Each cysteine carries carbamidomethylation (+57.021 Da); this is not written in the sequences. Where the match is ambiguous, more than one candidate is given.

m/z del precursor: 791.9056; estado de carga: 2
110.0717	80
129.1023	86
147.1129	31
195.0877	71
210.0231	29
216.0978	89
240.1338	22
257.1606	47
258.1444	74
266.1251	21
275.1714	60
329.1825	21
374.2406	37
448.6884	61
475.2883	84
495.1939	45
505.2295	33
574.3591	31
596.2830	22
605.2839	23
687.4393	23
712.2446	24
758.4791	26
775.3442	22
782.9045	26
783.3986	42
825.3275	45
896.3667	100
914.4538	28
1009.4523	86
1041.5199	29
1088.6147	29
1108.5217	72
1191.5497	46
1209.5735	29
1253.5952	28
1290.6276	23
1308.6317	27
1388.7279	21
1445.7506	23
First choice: HGANN[+0.9840]GCIALVTVQK
Assignment confidence: strong
Alternatives: none found
Chemical formula: C66H111N21O22S
Precursor mass error: +2.1 ppm
Share of listed intensity explained: 86%
Taxon: Toxoplasma gondii
Observed mass: 1581.797 Da
Order taken from the database: N4-N5, G6-C7
Assignments: 110.0717: imm(H), 129.1023: y1-H2O, 147.1129: y1, 195.0877: b2, 257.1606: y2-H2O, 258.1444: y2-NH3, 266.1251: b3, 275.1714: y2, 329.1825: internal TVQ, 374.2406: y3, 448.6884: b9^2, 475.2883: y4, 495.1939: b5, 505.2295: b10^2, 574.3591: y5, 596.2830: b12-H2O^2, 605.2839: b12^2, 687.4393: y6, 712.2446: b7, 758.4791: y7, 782.9045: parent-H2O^2, 783.3986: parent-NH3^2, 825.3275: b8, 896.3667: b9, 1009.4523: b10, 1088.6147: y10, 1108.5217: b11, 1191.5497: b12-H2O, 1209.5735: b12, 1290.6276: b13-H2O, 1308.6317: b13, 1388.7279: y13, 1445.7506: y14

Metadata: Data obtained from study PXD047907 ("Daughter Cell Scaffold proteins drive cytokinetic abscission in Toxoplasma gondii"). The sample comes from Toxoplasma gondii GT1. Conditions of this sample: material: tachyzoites. Protease: trypsin. What were the spectra measured on? Q Exactive.